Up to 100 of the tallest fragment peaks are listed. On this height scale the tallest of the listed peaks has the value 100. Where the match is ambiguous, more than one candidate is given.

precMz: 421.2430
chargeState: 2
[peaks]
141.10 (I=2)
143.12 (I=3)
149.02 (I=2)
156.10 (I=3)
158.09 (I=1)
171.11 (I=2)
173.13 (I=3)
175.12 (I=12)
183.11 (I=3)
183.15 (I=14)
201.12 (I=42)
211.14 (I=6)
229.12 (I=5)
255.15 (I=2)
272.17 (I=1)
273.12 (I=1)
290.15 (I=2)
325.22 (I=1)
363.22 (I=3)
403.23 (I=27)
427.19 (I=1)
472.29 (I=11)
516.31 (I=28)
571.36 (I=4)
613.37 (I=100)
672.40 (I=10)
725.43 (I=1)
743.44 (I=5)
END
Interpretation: DIPLLDR
Match confidence: 98%
Lower-ranked matches: none found
PTMs: none
Precursor error: +1.1 ppm
Explained intensity: 80%
Cleavages seen: 5 of 6
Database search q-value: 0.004
Source protein: Protein angel homolog 2 (Angel2, Q8K1C0)
Protein positions: 277-283
Species: Mus musculus
Stretches of unproven order: D1-I2
What each peak is: {"y1-17": 158.09, "y1": 175.12, "int(IP-28)": 183.15, "a2": 201.12, "int(IP)": 211.14, "b2": 229.12, "y2-17": 273.12, "y2": 290.15, "y3": 403.23, "y4": 516.31, "y5": 613.37}

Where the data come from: Sample from Mus musculus. Experimental condition: material: RNA pull-down eluate from differentiated neuronal cell lysate; extract: desthiobiotinylated RNA affinity purification. Proteins were proteolysed with trypsin. Run on Q Exactive HF. The peak lists were processed by MaxQuant, which moves fragments of known charge to their 1+ m/z.